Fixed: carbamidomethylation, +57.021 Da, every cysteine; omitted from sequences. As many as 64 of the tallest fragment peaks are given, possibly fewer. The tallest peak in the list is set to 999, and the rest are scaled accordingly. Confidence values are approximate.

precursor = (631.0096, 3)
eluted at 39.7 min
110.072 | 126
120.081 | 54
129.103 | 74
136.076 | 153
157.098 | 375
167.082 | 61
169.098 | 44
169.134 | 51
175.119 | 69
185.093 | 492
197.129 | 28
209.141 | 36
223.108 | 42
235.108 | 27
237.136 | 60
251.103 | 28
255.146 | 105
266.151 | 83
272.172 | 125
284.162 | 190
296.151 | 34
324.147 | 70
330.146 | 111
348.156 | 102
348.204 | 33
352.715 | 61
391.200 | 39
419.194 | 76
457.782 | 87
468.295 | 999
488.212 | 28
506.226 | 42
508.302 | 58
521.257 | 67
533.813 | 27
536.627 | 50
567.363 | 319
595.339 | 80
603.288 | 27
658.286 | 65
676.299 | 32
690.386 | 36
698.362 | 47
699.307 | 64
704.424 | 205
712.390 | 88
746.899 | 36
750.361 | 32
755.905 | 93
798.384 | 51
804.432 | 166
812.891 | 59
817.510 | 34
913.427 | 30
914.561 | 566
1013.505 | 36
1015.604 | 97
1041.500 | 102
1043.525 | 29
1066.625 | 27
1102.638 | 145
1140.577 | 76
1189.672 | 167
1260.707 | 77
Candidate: SPVPSYASSTPLHVPVPR
Reliability: 99%
Modifications: none
Elemental formula: C86H135N23O25
Species: Homo sapiens
Precursor neutral mass: 1890.007 Da
Order not shown by the fragments: S1-P2, P15-V16
Fragment matches:
175.119 → y1
272.172 → y2
468.295 → y4
567.363 → y5
704.424 → y6
352.715 → y6 2+
817.510 → y7
914.561 → y8
457.782 → y8 2+
1015.604 → y9
508.302 → y9 2+
1102.638 → y10
1189.672 → y11
595.339 → y11 2+
1260.707 → y12
712.390 → y13 2+
755.905 → y14 2+
804.432 → y15 2+
536.627 → y15 3+
185.093 → b2
284.162 → b3
255.146 → y2-NH3
746.899 → y14-H2O 2+
167.082 → b2-H2O
266.151 → b3-H2O
157.098 → a2
169.134 → internal PV-CO
197.129 → internal PV
209.141 → internal HV-CO
223.108 → internal SY-CO
235.108 → internal YA
237.136 → internal HV
251.103 → internal SY
330.146 → internal PSY-H2O
348.156 → internal PSY
348.204 → internal PLH
419.194 → internal PSYA
506.226 → internal PSYAS
110.072 → imm H
136.076 → imm Y

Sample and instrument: The sample under study is from Homo sapiens. Peptides were fragmented with HCD.